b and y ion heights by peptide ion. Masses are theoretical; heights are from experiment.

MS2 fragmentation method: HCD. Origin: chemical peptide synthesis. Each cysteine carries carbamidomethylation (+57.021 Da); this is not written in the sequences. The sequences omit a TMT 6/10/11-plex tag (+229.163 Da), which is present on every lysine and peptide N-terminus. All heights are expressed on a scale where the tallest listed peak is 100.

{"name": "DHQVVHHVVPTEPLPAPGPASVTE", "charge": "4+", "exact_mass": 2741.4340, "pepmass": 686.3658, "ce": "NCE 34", "peaks": [[148.060,38,"y1"],[249.108,64,"y2"],[305.661,5,"b3++"],[345.197,12,"b1"],[348.177,1,"y3"],[355.195,4,"b4++"],[361.528,2,"b7+++"],[394.551,3,"b8+++"],[404.729,3,"b5++"],[427.574,3,"b9+++"],[473.259,18,"b6++"],[482.256,3,"b2"],[536.621,2,"b12+++"],[541.788,52,"b7++"],[568.972,2,"b13+++"],[591.323,61,"b8++"],[603.298,3,"y6"],[610.315,10,"b3"],[640.857,100,"b9++"],[662.697,3,"b16+++"],[689.383,2,"b10++"],[709.383,9,"b4"],[739.907,4,"b11++"],[757.373,16,"y8"],[804.428,32,"b12++"],[808.451,16,"b5"],[852.955,5,"b13++"],[909.497,16,"b14++"],[925.463,6,"y10"],[945.510,14,"b6"],[993.542,10,"b16++"],[1082.569,4,"b7"],[1181.638,6,"b8"],[1280.706,14,"b9"]]}

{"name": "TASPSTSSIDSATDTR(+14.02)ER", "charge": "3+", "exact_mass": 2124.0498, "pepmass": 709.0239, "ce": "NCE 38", "peaks": [[175.119,36,"y1"],[288.167,100,"y4++"],[304.162,8,"y2"],[331.218,16,"b1"],[402.255,18,"b2"],[431.723,6,"y7++"],[475.239,65,"y8++"],[489.287,56,"b3"],[575.326,14,"y4"],[589.294,2,"y10++"],[673.372,20,"b5"],[676.326,3,"y12++"],[774.419,15,"b6"],[818.892,6,"y15++"],[861.452,9,"b7"],[948.484,18,"b8"],[949.470,30,"y8"],[975.976,7,"b17++"],[1176.595,8,"b10"],[1177.581,18,"y10"]]}

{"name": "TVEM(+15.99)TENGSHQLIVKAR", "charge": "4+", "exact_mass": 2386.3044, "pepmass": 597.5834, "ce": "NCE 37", "peaks": [[175.119,21,"y1"],[331.218,13,"b1"],[351.745,3,"y4++"],[398.594,20,"y8+++"],[408.287,5,"y5++"],[427.605,6,"y9+++"],[430.286,47,"b2"],[446.612,13,"y10+++"],[464.829,25,"y6++"],[484.626,17,"y11+++"],[528.858,39,"y7++"],[559.329,83,"b3"],[561.323,8,"y13+++"],[640.904,24,"y9++"],[669.414,59,"y10++"],[706.364,24,"b4"],[726.436,100,"y11++"],[790.957,28,"y12++"],[807.412,11,"b5"],[815.566,7,"y5"],[841.481,20,"y13++"],[928.651,10,"y6"],[936.455,6,"b6"],[1056.709,5,"y7"]]}

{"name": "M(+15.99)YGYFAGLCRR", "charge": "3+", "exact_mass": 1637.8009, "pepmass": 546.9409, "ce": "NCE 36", "peaks": [[166.114,6,"y2++"],[175.119,100,"y1"],[246.129,7,"y3++"],[302.671,9,"y4++"],[331.182,23,"y5++"],[331.220,4,"y2"],[366.700,25,"y6++"],[377.206,17,"b1"],[440.235,20,"y7++"],[491.251,14,"y3"],[521.766,10,"y8++"],[540.269,9,"b2"],[550.277,35,"y9++"],[597.290,48,"b3"],[631.809,80,"y10++"],[661.356,20,"y5"],[732.852,6,"b10++"],[760.354,65,"b4"],[879.462,10,"y7"],[907.422,19,"b5"],[1035.481,7,"b7"],[1099.547,4,"y9"],[1262.610,10,"y10"]]}

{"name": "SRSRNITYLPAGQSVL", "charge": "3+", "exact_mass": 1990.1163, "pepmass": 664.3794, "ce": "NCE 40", "peaks": [[132.102,16,"y1"],[231.170,19,"y2"],[237.155,2,"b2++"],[317.202,3,"b1"],[415.743,5,"b5++"],[522.809,15,"b7++"],[560.335,4,"b3"],[574.320,4,"y6"],[604.341,80,"b8++"],[660.883,100,"b9++"],[709.409,22,"b10++"],[716.436,3,"b4"],[744.928,39,"b11++"],[773.439,78,"b12++"],[830.479,4,"b5"],[837.468,27,"b13++"],[837.968,18,"y15++"],[880.984,6,"b14++"],[1044.611,3,"b7"],[1207.674,3,"b8"],[1320.759,3,"b9"]]}

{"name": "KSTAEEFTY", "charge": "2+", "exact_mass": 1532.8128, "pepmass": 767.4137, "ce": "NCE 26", "peaks": [[182.081,5,"y1"],[283.129,15,"y2"],[423.776,5,"b4++"],[430.197,2,"y3"],[488.297,21,"b5++"],[552.819,78,"b6++"],[587.428,5,"b1"],[626.353,95,"b7++"],[674.460,2,"b2"],[676.877,100,"b8++"],[775.508,3,"b3"],[846.545,4,"b4"],[975.588,7,"b5"],[1104.630,14,"b6"],[1251.698,9,"b7"]]}

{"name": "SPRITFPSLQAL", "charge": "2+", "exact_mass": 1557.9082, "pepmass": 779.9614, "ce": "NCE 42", "peaks": [[132.102,50,"y1"],[203.139,19,"y2"],[317.202,43,"b1"],[331.198,5,"y3"],[466.282,20,"b6++"],[514.808,27,"b7++"],[558.324,100,"b8++"],[570.356,15,"b3"],[614.866,36,"b9++"],[628.366,7,"y6"],[678.896,51,"b10++"],[683.440,2,"b4"],[714.414,5,"b11++"],[775.435,2,"y7"],[784.488,7,"b5"],[931.556,13,"b6"],[1028.609,2,"b7"],[1115.641,28,"b8"],[1228.725,12,"b9"],[1242.720,6,"y11"],[1356.784,1,"b10"]]}

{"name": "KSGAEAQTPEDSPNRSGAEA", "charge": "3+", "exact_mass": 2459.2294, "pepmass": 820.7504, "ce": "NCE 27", "peaks": [[466.284,14,"b5++"],[501.803,14,"b6++"],[565.832,36,"b7++"],[615.273,29,"y12++"],[616.356,100,"b8++"],[729.404,7,"b10++"],[786.917,64,"b11++"],[801.385,7,"y8"],[830.433,7,"b12++"],[888.417,29,"y9"],[1229.539,21,"y12"]]}

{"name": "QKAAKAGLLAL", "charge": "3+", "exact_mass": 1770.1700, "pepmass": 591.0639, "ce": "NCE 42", "peaks": [[132.102,29,"y1"],[203.139,25,"y2"],[358.229,24,"b1"],[393.766,13,"b3++"],[429.284,25,"b4++"],[486.329,100,"y5"],[493.334,7,"y8++"],[528.853,9,"y9++"],[557.366,15,"y6"],[607.913,15,"b5++"],[643.432,16,"b6++"],[671.942,62,"b7++"],[707.482,25,"y10++"],[715.487,11,"b2"],[728.484,42,"b8++"],[785.026,11,"b9++"],[786.524,5,"b3"],[857.561,7,"b4"],[914.624,4,"y7"],[985.661,4,"y8"],[1056.698,5,"y9"]]}

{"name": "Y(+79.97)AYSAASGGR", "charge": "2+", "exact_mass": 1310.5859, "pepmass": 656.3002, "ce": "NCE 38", "peaks": [[175.119,100,"y1"],[232.140,19,"y2"],[289.162,36,"y3"],[376.194,45,"y4"],[447.231,43,"y5"],[473.200,78,"b1"],[518.268,43,"y6"],[544.237,49,"b2"],[605.300,58,"y7"],[707.300,51,"b3"],[768.363,35,"y8"],[794.332,42,"b4"],[839.401,73,"y9"],[865.369,60,"b5"],[936.407,60,"b6"],[1023.439,10,"b7"],[1080.460,7,"b8"],[1137.482,43,"b9"]]}

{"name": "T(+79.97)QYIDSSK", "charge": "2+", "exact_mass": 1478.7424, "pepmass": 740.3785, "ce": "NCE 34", "peaks": [[376.276,21,"y1"],[411.184,38,"b1"],[463.308,17,"y2"],[539.243,7,"b2"],[550.340,100,"y3"],[665.367,51,"y4"],[702.306,14,"b3"],[778.451,34,"y5"],[815.390,9,"b4"],[930.417,21,"b5"],[941.514,29,"y6"],[1069.573,38,"y7"]]}

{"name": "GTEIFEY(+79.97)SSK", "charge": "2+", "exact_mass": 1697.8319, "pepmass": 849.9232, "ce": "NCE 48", "peaks": [[287.192,24,"b1"],[376.276,18,"y1"],[388.239,30,"b2"],[463.308,11,"y2"],[517.282,100,"b3"],[550.340,10,"y3"],[630.366,28,"b4"],[777.434,12,"b5"],[793.369,2,"y4"],[906.477,10,"b6"],[1069.480,1,"y6"]]}

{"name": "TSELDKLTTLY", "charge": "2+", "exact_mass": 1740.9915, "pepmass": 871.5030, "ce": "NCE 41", "peaks": [[182.081,1,"y1"],[295.165,2,"y2"],[331.218,20,"b1"],[418.250,13,"b2"],[547.292,42,"b3"],[566.834,34,"b6++"],[623.376,22,"b7++"],[660.377,20,"b4"],[673.900,23,"b8++"],[724.424,11,"b9++"],[775.404,100,"b5"],[780.966,2,"b10++"],[967.603,11,"y6"],[1082.630,4,"y7"],[1132.661,3,"b6"],[1195.714,1,"y8"],[1411.788,2,"y10"]]}

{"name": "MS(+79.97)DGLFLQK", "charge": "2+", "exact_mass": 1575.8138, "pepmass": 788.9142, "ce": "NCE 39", "peaks": [[361.211,52,"b1"],[376.276,100,"y1"],[504.334,62,"y2"],[528.209,6,"b2"],[617.418,49,"y3"],[643.236,15,"b3"],[764.487,34,"y4"],[934.592,58,"y6"],[960.410,7,"b6"],[1049.619,13,"y7"]]}